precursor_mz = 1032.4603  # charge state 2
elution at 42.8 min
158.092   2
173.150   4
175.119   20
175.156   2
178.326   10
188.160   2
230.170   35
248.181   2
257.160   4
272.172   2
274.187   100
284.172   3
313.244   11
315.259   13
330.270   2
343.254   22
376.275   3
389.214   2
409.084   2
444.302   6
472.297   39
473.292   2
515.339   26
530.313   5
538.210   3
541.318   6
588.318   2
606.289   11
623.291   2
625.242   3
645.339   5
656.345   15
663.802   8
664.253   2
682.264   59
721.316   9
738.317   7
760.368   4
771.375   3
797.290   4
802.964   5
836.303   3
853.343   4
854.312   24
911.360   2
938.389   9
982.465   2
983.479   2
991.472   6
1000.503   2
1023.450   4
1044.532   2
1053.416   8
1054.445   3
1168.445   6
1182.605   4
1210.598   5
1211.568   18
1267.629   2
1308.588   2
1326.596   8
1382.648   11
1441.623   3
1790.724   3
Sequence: [TMT6plex]-IEC[Trioxidation]DDK[TMT6plex]GDGSC[Methylthio]DVR, probability 90%
Precursor mass error: +2.4 ppm
Explained intensity: 77%
Bonds covered: 13 of 13
Annotated peaks: y(1)-NH3+ = 158.092; y(1)+ = 175.119; tag ion = 230.170; y(2)-NH3+ = 257.160; y(2)+ = 274.187; a(1)+ = 315.259; b(1)+ = 343.254; y(3)+ = 389.214; internal-DGSC[Methylthio] = 409.084; a(2)+ = 444.302; b(2)+ = 472.297; internal-DK[TMT6plex] = 473.292; internal-DK[TMT6plex]G = 530.313; y(4)+ = 538.210; internal-DDK[TMT6plex] = 588.318; y(9)++ = 606.289; b(3)+ = 623.291; y(5)+ = 625.242; internal-DDK[TMT6plex]G = 645.339; y(10)++ = 663.802; y(6)-H2O+ = 664.253; y(6)+ = 682.264; y(11)++ = 721.316; b(4)+ = 738.317; y(7)+ = 797.290; y(8)-H2O+ = 836.303; b(5)+ = 853.343; y(8)+ = 854.312; parent-H2O++ = 1023.450; a(6)+ = 1182.605; b(6)+ = 1210.598; y(9)+ = 1211.568; b(7)+ = 1267.629; y(10)-H2O+ = 1308.588; y(10)+ = 1326.596; b(8)+ = 1382.648; y(11)+ = 1441.623; b(12)+ = 1790.724

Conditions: Organism: Mus musculus. Tissue proteins extracted, trypsin digested, TMT 10-plex labeled and pooled; acetyl-lysine immunoaffinity enrichment, then TiO2 phosphopeptide enrichment of flow-through; 2D nanoLC-MS/MS on Dionex UltiMate 3000 with Orbitrap Fusion Lumos, MS2 quantification. Experimental condition: strain: C57BL/6J; material: quadriceps muscle; extract: TiO2 phosphopeptide enrichment (acetyl-lysine flow-through); sex: male; mixed groups: young, aged, aged + Corylin, pooled reference. Proteins were proteolysed with trypsin. MS used: Orbitrap Fusion Lumos.